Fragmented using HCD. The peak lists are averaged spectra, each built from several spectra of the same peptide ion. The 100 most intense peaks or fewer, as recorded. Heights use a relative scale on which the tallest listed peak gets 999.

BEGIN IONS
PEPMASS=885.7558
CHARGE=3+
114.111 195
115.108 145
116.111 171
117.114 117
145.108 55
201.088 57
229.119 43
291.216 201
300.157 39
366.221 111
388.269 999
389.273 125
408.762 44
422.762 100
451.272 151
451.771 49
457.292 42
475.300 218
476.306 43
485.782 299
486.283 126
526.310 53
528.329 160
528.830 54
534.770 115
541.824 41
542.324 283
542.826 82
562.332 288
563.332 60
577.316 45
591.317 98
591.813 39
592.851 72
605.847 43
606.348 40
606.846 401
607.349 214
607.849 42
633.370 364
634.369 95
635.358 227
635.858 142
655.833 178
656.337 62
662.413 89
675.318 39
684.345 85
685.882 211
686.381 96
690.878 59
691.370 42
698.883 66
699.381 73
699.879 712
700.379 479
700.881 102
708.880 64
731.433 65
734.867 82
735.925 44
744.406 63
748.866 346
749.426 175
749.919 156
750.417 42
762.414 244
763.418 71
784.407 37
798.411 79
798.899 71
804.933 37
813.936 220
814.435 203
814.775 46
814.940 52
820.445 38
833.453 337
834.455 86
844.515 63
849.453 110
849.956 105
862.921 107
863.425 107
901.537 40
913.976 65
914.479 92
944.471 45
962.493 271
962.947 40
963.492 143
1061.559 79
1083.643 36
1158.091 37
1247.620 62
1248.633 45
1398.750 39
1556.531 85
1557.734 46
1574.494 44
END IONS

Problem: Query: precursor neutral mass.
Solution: Mass (neutral) 2654.246 Da, computed as (m/z − 1.00728) × 3.

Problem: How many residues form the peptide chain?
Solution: Residues: 21.

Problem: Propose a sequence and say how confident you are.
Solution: [+144.1021]-SSK[+144.1021]AS[+79.9663]LGS[+79.9663]LEGEVEAEASSPK[+144.1021] (confidence 95%)

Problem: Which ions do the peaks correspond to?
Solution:
m/z 291.216: y1
m/z 388.269: y2
m/z 475.300: y3
m/z 562.332: y4
m/z 633.370: y5
m/z 762.414: y6
m/z 833.453: y7
m/z 962.493: y8
m/z 1061.559: y9
m/z 1247.620: y11
m/z 662.413: b4
m/z 457.292: y3-H2O
m/z 744.406: y6-H2O
m/z 944.471: y8-H2O
m/z 731.433: b5-H3PO4
m/z 366.221: b5-H3PO4(2+)
m/z 844.515: b6-H3PO4
m/z 422.762: b6-H3PO4(2+)
m/z 901.537: b7-H3PO4
m/z 451.272: b7-H3PO4(2+)
m/z 534.770: b8-H3PO4(2+)
m/z 591.317: b9-H3PO4(2+)
m/z 655.833: b10-H3PO4(2+)
m/z 684.345: b11-H3PO4(2+)
m/z 748.866: b12-H3PO4(2+)
m/z 798.411: b13-H3PO4(2+)
m/z 862.921: b14-H3PO4(2+)
m/z 201.088: int(EA)
m/z 229.119: int(EV)
m/z 300.157: int(LEG)
m/z 145.108: intact tag
m/z 114.111: reporter ion
m/z 115.108: reporter ion
m/z 116.111: reporter ion
m/z 117.114: reporter ion
m/z 389.273: y2+i
m/z 451.771: b7-H3PO4(2+)+i
m/z 476.306: y3+i
m/z 563.332: y4+i
m/z 591.813: b9-H3PO4(2+)+i
m/z 634.369: y5+i
m/z 656.337: b10-H3PO4(2+)+i
m/z 763.418: y6+i
m/z 798.899: b13-H3PO4(2+)+i
m/z 834.455: y7+i
m/z 863.425: b14-H3PO4(2+)+i
m/z 963.492: y8+i
m/z 1248.633: y11+i

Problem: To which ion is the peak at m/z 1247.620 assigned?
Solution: What appears at m/z 1247.620 is y11, namely the last 11 residues (GEVEAEASSPK), charge 1+.

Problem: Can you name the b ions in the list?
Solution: b4.